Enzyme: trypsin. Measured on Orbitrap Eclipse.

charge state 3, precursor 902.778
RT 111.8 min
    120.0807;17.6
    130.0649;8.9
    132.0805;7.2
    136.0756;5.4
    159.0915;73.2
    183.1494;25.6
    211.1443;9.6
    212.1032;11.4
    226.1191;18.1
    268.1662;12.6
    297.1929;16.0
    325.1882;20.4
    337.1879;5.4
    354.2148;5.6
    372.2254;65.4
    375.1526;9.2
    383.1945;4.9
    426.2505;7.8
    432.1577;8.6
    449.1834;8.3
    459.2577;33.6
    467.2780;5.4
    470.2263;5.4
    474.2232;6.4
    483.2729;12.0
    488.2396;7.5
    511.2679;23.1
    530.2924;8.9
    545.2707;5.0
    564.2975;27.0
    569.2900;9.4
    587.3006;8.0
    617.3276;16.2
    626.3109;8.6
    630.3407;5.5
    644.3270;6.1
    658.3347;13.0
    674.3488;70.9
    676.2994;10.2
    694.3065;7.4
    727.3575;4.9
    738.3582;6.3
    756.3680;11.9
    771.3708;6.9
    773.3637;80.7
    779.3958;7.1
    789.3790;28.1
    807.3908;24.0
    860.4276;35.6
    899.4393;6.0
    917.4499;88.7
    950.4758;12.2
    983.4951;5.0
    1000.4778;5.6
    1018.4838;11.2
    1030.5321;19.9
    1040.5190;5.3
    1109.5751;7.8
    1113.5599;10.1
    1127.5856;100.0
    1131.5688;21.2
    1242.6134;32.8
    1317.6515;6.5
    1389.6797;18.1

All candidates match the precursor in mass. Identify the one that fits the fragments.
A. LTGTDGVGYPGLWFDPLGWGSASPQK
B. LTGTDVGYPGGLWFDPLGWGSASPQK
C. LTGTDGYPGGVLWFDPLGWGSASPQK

B (LTGTDVGYPGGLWFDPLGWGSASPQK). Matched b and y ions per candidate: 17 for A, 20 for B and 16 for C.

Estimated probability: 99%
Interpreted peaks: 372.2254 = y3+; 459.2577 = y4+; 530.2924 = y5+; 617.3276 = y6+; 674.3488 = y7+; 860.4276 = y8+; 917.4499 = y9+; 1030.5321 = y10+; 1127.5856 = y11+; 564.2975 = y11++; 1242.6134 = y12+; 1389.6797 = y13+; 950.4758 = y18++; 488.2396 = b5+; 587.3006 = b6+; 644.3270 = b7+; 807.3908 = b8+; 1018.4838 = b11+; 1131.5688 = b12+; 1317.6515 = b13+; 354.2148 = y3-H2O+; 899.4393 = y9-H2O+; 1109.5751 = y11-H2O+; 470.2263 = b5-H2O+; 569.2900 = b6-H2O+; 626.3109 = b7-H2O+; 789.3790 = b8-H2O+; 1000.4778 = b11-H2O+; 1113.5599 = b12-H2O+; 779.3958 = a8+; 183.1494 = int(PL-CO); 211.1443 = int(PL); 212.1032 = int(PGG); 226.1191 = int(PQ); 268.1662 = int(PLG); 325.1882 = int(PGGL); 375.1526 = int(TGTD); 383.1945 = int(DPLG); 449.1834 = int(WFD); 511.2679 = int(PGGLW); 658.3347 = int(PGGLWF); 120.0807 = F immonium; 136.0756 = Y immonium; 159.0915 = W immonium